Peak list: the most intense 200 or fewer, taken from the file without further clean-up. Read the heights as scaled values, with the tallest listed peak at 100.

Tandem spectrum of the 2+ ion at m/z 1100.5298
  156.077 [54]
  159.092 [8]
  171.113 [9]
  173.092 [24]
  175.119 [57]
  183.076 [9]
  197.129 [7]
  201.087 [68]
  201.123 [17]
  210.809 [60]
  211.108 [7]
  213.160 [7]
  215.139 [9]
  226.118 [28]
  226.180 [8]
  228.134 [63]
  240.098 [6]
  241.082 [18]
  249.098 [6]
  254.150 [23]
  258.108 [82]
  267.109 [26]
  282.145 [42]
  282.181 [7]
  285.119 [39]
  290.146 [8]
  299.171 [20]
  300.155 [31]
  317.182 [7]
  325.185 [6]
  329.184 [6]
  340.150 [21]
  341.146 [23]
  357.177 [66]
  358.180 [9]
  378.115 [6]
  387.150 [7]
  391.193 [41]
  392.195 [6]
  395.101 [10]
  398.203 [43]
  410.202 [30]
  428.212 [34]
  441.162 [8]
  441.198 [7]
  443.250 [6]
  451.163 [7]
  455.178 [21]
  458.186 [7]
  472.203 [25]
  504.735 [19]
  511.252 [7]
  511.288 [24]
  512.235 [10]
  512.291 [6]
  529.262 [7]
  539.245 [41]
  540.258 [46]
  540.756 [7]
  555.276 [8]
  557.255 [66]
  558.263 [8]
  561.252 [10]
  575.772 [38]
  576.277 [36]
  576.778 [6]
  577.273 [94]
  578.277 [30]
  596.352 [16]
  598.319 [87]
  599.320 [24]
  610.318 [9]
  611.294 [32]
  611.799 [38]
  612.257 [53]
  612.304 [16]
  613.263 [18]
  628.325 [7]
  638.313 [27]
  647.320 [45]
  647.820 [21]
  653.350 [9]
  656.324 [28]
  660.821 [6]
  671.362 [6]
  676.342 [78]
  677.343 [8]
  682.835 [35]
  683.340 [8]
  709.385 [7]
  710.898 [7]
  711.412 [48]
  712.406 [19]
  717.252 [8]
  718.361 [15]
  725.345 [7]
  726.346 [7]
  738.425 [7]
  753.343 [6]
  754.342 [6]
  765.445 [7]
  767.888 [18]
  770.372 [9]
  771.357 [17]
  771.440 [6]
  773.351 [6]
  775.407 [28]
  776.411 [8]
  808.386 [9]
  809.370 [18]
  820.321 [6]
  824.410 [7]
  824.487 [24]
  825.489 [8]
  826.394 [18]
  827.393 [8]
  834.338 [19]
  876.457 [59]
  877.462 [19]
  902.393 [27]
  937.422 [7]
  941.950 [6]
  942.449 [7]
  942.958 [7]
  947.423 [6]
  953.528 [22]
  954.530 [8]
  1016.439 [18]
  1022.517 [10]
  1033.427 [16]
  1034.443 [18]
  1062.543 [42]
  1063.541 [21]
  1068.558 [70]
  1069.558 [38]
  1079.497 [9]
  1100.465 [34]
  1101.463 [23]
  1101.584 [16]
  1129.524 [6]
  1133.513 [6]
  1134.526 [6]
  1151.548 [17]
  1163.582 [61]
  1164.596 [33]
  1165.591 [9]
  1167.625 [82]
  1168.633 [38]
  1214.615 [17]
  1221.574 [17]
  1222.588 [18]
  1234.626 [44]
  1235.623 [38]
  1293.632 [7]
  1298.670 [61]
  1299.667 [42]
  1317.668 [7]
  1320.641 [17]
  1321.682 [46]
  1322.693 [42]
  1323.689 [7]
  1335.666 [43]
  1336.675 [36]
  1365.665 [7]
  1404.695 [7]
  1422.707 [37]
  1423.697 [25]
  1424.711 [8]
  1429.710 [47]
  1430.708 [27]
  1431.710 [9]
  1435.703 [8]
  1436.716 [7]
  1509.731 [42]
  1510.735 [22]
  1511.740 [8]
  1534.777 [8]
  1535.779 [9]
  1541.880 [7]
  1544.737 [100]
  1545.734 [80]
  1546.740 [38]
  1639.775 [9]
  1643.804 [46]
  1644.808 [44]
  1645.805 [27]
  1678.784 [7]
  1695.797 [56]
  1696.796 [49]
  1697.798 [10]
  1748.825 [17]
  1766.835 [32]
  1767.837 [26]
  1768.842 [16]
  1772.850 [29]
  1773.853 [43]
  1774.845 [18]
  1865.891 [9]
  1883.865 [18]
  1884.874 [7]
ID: EAVQEVDMMVDEILSLIEH
Conf.: high
Alternative assignments: n/a
Formula: C94H154N22O34S2
Mass error: +0.5 ppm
Matched intensity: 40%
Source protein: Chromosome partition protein ParA (parA3, Q0K5B5)
Position in protein: 201-219
Measured neutral mass: 2199.045 Da
Matched peaks:
156.077,y1
173.092,a2
183.076,b2-18
201.087,b2
267.109,y2-18
282.145,b3-18
285.119,y2
299.171,AVQ internal
300.155,b3
357.177,VQE internal
358.180,VQE internal 13C
378.115,DMM internal
398.203,y3
410.202,b4-18
428.212,b4
443.250,EILS internal
472.203,QEVD internal
511.288,y4
512.291,y4 13C
529.262,a5
539.245,b5-18
557.255,b5
558.263,b5 13C
598.319,y5
599.320,y5 13C
638.313,b6-18
656.324,b6
753.343,b7-18
754.342,b7-18 13C
771.357,b7
824.487,y7
825.489,y7 13C
902.393,b8
941.950,y16-18^2+
942.449,y16-18^2+ 13C
942.958,y16-18^2+ 13C2
953.528,y8
954.530,y8 13C
1033.427,b9
1068.558,y9
1069.558,y9 13C
1167.625,y10
1168.633,y10 13C
1298.670,y11
1299.667,y11 13C
1429.710,y12
1430.708,y12 13C
1431.710,y12 13C2
1544.737,y13
1545.734,y13 13C
1546.740,y13 13C2
1643.804,y14
1644.808,y14 13C
1645.805,y14 13C2
1772.850,y15
1773.853,y15 13C
1774.845,y15 13C2
1883.865,y16-17
1884.874,y16-17 13C
Likely interfering peptide: ITPQDGVDPVEAAAAVAGESSTATWTVVWTDR [z=3] - y1 175.119, b2 215.139, y2 290.146, y3 391.193, b5 555.276, y4 577.273, y5 676.342, y6 775.407, b8 826.394, y7 876.457, b10 1022.517, y8 1062.543, y9 1163.582, b12 1222.588, y10 1234.626, b13 1293.632, y11 1335.666, y12 1422.707, b15 1435.703, y13 1509.731, b16 1534.777, y15 1695.797, y16 1766.835

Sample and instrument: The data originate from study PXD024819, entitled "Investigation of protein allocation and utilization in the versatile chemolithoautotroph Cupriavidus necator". Organism: Cupriavidus necator H16. The peptides result from digestion with trypsin. Tandem mass spectra were obtained on Q Exactive HF by means of HCD fragmentation.